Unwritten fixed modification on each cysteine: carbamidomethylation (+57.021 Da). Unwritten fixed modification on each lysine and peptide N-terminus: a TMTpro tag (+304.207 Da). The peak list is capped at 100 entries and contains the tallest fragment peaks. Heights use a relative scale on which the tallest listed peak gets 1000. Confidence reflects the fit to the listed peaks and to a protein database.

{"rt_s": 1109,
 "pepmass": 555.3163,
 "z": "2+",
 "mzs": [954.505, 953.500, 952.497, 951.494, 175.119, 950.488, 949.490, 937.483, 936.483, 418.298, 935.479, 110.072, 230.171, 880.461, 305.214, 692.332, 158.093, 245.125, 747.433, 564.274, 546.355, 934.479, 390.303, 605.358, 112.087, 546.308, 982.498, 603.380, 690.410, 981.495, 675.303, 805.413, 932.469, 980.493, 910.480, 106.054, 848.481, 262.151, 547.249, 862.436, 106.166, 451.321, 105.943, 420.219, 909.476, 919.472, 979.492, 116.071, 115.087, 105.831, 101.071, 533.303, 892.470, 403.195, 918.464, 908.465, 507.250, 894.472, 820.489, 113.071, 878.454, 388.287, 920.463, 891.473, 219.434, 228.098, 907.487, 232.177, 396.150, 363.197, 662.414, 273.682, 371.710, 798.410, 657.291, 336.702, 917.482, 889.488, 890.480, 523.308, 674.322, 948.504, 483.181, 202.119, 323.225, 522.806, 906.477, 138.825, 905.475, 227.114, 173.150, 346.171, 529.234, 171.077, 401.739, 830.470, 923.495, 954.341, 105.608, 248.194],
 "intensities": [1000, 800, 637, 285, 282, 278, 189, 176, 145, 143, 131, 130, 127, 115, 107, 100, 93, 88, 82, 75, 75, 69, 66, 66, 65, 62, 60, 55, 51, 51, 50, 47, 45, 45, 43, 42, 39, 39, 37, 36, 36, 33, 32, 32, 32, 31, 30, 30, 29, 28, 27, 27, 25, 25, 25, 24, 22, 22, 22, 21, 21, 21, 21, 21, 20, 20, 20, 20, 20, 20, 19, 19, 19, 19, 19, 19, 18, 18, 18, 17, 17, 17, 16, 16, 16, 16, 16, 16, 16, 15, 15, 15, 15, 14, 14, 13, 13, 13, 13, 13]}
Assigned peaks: y(1) (175.12); b(1) (418.30); cleaved tag (305.21); y(7) (692.33); y(1)-17 (158.09); y(2)-17 (245.13); b(5) (747.43); y(6) (564.27); b(2) (546.36); a(1) (390.30); Imm-R-17 (112.09); parent-18^2 (546.31); b(3) (603.38); b(4) (690.41); y(7)-17 (675.30); b(6) (848.48); y(2) (262.15); y(6)-17 (547.25); y(4) (420.22); Imm-Q (101.07); y(4)-17 (403.20); y(5) (507.25); a(6) (820.49); y(3) (363.20); a(4) (662.41); y(7)-18 (674.32); y(3)-17 (346.17); b(6)-18 (830.47)
Suggested sequence: LQGSGTSR [almost certain]
Elemental formula: C39[13C]7H81N13[15N]2O16; Error: +1.7 ppm; Explained intensity: 24%; Cleavages seen: 7 of 7; Precursor neutral mass: 1108.618 Da; Stretches of unproven order: none

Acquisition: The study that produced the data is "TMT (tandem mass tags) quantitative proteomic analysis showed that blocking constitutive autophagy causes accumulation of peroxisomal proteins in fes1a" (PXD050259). The sample was sourced from Arabidopsis thaliana. Recorded for this sample: material: seedlings; medium: MS solid medium. Protease: trypsin. Precursors were fragmented using HCD; instrument: Q Exactive HF.